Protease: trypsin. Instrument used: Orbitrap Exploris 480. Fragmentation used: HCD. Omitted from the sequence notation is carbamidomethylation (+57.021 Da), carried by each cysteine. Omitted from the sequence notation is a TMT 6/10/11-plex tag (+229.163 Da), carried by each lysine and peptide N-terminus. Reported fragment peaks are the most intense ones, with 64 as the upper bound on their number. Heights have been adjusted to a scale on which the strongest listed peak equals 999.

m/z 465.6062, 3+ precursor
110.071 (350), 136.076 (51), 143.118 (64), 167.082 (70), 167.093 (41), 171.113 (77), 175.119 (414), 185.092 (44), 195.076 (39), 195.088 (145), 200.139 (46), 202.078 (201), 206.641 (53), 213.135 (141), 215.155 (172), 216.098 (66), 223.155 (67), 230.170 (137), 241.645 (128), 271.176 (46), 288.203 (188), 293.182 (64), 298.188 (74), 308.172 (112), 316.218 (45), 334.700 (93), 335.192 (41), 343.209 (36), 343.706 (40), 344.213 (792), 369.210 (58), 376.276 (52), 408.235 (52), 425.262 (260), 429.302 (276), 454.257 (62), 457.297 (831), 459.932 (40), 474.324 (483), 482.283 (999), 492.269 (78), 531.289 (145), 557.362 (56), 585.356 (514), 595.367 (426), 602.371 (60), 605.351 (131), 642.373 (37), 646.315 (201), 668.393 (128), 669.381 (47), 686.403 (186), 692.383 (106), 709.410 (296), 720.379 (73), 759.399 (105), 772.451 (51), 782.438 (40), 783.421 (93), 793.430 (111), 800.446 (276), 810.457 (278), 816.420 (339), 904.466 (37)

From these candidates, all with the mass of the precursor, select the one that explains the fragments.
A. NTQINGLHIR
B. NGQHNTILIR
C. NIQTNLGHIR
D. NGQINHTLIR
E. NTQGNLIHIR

Pick C, NIQTNLGHIR.

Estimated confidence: 0.99
Fragment assignments: 175.119 is y1 | 288.203 is y2 | 425.262 is y3 | 213.135 is y3(2+) | 482.283 is y4 | 241.645 is y4(2+) | 595.367 is y5 | 298.188 is y5(2+) | 709.410 is y6 | 810.457 is y7 | 344.213 is b1 | 457.297 is b2 | 585.356 is b3 | 686.403 is b4 | 800.446 is b5 | 271.176 is y2-NH3 | 408.235 is y3-NH3 | 692.383 is y6-NH3 | 793.430 is y7-NH3 | 668.393 is b4-H2O | 669.381 is b4-NH3 | 782.438 is b5-H2O | 783.421 is b5-NH3 | 316.218 is a1 | 429.302 is a2 | 557.362 is a3 | 772.451 is a5 | 459.932 is precursor-NH3(3+) | 143.118 is int. LG-CO | 167.093 is int. GH-CO | 171.113 is int. LG | 195.088 is int. GH | 216.098 is int. TN | 308.172 is int. LGH | 110.071 is immonium H | 230.170 is intact tag